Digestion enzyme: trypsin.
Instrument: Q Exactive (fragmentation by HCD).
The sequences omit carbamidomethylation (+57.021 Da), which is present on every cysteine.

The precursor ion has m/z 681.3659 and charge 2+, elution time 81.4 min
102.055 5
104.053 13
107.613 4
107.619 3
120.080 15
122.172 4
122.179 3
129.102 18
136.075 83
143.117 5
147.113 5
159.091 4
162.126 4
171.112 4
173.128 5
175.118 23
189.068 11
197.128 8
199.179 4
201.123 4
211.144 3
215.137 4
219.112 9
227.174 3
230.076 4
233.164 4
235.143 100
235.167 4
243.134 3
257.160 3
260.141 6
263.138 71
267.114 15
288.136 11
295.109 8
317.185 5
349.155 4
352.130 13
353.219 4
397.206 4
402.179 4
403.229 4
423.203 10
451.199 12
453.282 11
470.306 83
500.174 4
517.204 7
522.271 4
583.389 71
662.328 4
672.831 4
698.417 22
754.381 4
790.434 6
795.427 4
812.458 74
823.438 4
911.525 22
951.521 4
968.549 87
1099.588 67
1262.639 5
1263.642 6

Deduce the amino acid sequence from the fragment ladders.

The precursor is at m/z 681.3659, its charge is 2+, and its neutral mass is 1360.717 Da.

y ladder from the C-terminus, baseline water + proton = 19.018:
y1 175.118: +156.100 = R
y ion 470.306: +295.188 = residues left unassigned
y ion 583.389: +113.083 = L/I
y ion 698.417: +115.028 = D
y ion 812.458: +114.041 = N
y ion 911.525: +99.067 = V
y ion 968.549: +57.024 = G
y ion 1099.588: +131.039 = M
y ion 1262.639: +163.051 = Y
Step from the last y ion to MH+: 99.09 = V

b ions, from the N-terminus, starting at a proton (1.007):
b2 263.138: +262.131 = maybe V + Y; order not shown
b4 451.199: +188.061 = maybe G + M, or S + T; order not shown

Combined: VYMGVNDL[295.188 Da]R. These steps give only the mass of each gap. L stands for leucine or isoleucine, which have the same mass.

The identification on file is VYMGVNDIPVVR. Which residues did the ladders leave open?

Gap 295.188 -> PVV (295.190)
Its calculated mass is 1360.717 Da, and the precursor gives 1360.717.

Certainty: very high
Assignments: 104.053: immonium M | 136.075: immonium Y | 175.118: y1 | 189.068: MG internal | 197.128: PV internal | 211.144: IP internal | 230.076: ND internal | 235.143: a2 | 257.160: y2-NH3 | 263.138: b2 | 267.114: YM-CO internal | 288.136: MGV internal | 295.109: YM internal | 352.130: YMG internal | 402.179: MGVN internal | 423.203: a4 | 451.199: b4 | 453.282: y4-NH3 | 470.306: y4 | 583.389: y5 | 698.417: y6 | 795.427: y7-NH3 | 812.458: y7 | 911.525: y8 | 951.521: y9-NH3 | 968.549: y9 | 1099.588: y10 | 1262.639: y11 | 1263.642: y11 iso1